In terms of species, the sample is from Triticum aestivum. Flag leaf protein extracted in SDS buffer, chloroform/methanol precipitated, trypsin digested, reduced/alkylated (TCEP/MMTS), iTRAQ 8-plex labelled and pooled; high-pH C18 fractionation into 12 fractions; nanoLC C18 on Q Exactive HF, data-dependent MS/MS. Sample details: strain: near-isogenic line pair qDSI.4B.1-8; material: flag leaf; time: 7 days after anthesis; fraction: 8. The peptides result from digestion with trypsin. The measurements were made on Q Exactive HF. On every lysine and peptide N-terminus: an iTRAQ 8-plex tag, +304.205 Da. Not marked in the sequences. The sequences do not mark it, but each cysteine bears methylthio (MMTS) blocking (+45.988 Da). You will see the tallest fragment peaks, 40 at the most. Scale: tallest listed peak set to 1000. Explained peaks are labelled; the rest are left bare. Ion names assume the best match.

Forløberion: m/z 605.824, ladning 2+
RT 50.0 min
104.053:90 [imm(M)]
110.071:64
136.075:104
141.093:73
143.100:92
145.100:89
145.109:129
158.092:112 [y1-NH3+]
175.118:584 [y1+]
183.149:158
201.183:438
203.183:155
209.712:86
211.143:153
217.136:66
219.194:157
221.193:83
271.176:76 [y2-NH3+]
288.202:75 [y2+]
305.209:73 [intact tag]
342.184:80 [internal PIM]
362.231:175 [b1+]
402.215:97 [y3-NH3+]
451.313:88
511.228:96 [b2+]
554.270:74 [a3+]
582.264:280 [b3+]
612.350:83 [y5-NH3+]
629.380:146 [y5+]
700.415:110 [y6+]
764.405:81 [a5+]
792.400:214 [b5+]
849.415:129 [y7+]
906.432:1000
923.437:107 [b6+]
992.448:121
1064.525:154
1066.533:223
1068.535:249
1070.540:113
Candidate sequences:
- GCAPIMLR (prob. 0.99)
Mods: only the fixed ones
Intensity explained: 41%
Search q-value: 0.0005
Order not fixed by the main ion series: P4-I5